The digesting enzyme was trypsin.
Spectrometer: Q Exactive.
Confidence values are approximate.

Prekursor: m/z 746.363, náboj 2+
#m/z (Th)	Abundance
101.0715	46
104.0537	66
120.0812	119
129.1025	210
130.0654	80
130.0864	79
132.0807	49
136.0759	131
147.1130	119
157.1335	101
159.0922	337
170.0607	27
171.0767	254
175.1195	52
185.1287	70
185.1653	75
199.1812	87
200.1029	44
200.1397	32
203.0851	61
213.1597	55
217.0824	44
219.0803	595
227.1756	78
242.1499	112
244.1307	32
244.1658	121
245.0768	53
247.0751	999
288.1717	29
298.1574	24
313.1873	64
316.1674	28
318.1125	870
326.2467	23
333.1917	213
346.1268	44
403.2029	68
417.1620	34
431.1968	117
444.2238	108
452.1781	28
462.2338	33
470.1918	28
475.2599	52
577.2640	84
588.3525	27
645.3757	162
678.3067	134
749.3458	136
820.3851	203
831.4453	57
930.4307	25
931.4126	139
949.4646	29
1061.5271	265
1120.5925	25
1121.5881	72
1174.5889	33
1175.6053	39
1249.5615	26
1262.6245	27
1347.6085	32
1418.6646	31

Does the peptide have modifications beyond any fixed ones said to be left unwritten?
No modification to report.

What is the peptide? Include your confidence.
{"DMAILQAATDEWK": 0.99}

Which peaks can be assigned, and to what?
  247.0751 b2+
  318.1125 b3+
  219.0803 a2+
  159.0922 immonium W
  1061.5271 y9+
  333.1917 y2+
  129.1025 y1-H2O+
  820.3851 y7+
  931.4126 y8-NH3+
  749.3458 y6+
  678.3067 y5+
  147.1130 y1+
  431.1968 b4+
  242.1499 internal LQ
  444.2238 y3-H2O+
  157.1335 internal AI-CO
  199.1812 internal IL-CO
  577.2640 y4+
  130.0864 y1-NH3+
  227.1756 internal IL
  185.1287 internal AI
  403.2029 a4+
  104.0537 immonium M
  313.1873 internal LQA
  203.0851 internal MA
  245.0768 internal DE
  101.0715 immonium Q
  346.1268 internal TDE
  200.1029 internal QA
  217.0824 internal TD
  417.1620 internal ATDE
  462.2338 y3+
  244.1307 internal AAT
  316.1674 y2-NH3+
  930.4307 y8-H2O+